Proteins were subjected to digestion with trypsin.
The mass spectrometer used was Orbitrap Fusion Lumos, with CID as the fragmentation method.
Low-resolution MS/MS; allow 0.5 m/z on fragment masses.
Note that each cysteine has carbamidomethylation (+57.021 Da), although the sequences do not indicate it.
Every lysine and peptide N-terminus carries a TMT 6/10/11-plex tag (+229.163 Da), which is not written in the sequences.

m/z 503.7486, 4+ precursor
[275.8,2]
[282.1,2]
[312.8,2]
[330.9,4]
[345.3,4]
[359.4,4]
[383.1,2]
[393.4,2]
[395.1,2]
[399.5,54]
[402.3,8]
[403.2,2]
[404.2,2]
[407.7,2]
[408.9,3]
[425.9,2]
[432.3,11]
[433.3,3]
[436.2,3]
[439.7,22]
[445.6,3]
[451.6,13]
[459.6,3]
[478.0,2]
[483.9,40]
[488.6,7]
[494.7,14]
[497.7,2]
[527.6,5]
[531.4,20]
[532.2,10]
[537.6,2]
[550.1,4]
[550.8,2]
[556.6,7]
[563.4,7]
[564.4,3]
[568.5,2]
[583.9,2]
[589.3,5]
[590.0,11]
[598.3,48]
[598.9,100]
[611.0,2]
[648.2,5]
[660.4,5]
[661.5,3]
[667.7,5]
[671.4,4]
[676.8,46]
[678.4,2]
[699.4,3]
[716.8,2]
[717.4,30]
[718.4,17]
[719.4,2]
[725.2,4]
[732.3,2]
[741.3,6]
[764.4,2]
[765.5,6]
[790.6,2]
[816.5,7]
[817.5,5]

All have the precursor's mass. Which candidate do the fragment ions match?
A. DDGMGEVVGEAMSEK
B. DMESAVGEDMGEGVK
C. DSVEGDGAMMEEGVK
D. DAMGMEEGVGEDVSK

Choose C, DSVEGDGAMMEEGVK.

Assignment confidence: very likely, 95%
Assigned peaks: b1 (345.3) | b2 (432.3) | b3 (531.4) | b4 (660.4) | b5 (717.4) | b5-H2O (699.4) | b2 M+1 (433.3) | b5 M+1 (718.4)